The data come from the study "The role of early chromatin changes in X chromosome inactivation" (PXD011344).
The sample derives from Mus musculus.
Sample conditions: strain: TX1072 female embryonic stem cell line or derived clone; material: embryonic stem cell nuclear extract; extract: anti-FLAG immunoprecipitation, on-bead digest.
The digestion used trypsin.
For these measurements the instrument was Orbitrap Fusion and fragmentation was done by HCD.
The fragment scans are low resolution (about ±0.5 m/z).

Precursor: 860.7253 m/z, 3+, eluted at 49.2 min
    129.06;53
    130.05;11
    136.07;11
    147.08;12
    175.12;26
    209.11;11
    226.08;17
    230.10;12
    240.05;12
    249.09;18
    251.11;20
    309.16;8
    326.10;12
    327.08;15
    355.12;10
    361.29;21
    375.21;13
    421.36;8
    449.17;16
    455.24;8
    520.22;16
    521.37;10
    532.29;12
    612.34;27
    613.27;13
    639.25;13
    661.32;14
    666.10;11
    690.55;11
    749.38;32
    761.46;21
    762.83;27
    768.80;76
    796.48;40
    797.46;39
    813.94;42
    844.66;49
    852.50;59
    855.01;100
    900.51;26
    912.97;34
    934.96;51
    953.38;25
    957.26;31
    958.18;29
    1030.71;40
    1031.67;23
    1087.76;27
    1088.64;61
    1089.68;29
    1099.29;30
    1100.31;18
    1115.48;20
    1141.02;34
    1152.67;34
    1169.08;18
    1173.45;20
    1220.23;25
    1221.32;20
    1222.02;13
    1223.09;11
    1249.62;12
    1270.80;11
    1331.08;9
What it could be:
1. FEKDFDFESAN[Deamidated]AQFNKEEIDR (prob. 0.65)
2. FEKDFDFESANAQFNKEEIDR with an M+1 precursor (prob. 0.10)
Deamidation and a 13C precursor both add about 1 Da.
Precursor neutral mass: 2579.154 Da
Interpreted peaks (top candidate):
855.01 → precursor-H2O+++
768.80 → y19+++
1088.64 → y18++
1030.71 → y17++
1152.67 → y19++
957.26 → y16++
175.12 → y1
249.09 → a2
520.22 → b4
661.32 → y5
1249.62 → y10
532.29 → y4